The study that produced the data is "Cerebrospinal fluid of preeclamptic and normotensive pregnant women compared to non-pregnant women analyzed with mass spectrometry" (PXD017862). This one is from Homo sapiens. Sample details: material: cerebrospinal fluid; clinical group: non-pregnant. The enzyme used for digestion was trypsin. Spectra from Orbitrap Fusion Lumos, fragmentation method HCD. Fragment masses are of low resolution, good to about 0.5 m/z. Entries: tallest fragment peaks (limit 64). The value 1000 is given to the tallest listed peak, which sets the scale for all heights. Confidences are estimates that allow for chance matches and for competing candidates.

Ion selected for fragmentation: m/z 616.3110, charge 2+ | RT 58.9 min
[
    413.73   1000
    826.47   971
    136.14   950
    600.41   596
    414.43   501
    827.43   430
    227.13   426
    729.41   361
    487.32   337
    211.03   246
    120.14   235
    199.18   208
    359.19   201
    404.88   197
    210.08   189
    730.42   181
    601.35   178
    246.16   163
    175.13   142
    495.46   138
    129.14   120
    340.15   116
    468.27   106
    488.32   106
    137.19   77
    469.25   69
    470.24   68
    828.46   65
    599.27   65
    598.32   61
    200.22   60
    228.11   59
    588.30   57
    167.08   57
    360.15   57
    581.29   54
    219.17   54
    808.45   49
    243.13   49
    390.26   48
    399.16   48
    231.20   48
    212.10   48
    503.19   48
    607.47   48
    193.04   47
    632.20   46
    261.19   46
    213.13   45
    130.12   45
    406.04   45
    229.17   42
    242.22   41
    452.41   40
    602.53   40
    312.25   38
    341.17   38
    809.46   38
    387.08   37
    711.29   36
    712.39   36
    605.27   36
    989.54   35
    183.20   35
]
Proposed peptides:
1. (-17.03)-QMYPELQIAR (very strong, 99%)
Formula: C55H86N14O16S | Theoretical neutral mass: 1230.6067 Da | Precursor mass error: +0.6 ppm | Matched intensity: 62% | Backbone bonds with an ion: 8 of 9 | Taxon: Homo sapiens | Neutral mass: 1230.607 Da | Residues whose order the peaks leave open: Q1-M2
Assigned peaks: y7^2 = 413.73, y7 = 826.47, Imm-Y = 136.14, y5 = 600.41, y7 M+1 = 827.43, y6 = 729.41, y4 = 487.32, y3 = 359.19, y7-H2O^2 = 404.88, y6 M+1 = 730.42, y5 M+1 = 601.35, y2 = 246.16, y1 = 175.13, y8^2 = 495.46, y4 M+1 = 488.32, y3 M+1 = 360.15, y7-H2O = 808.45, b2 = 243.13, b4 = 503.19, b5 = 632.20, y8 = 989.54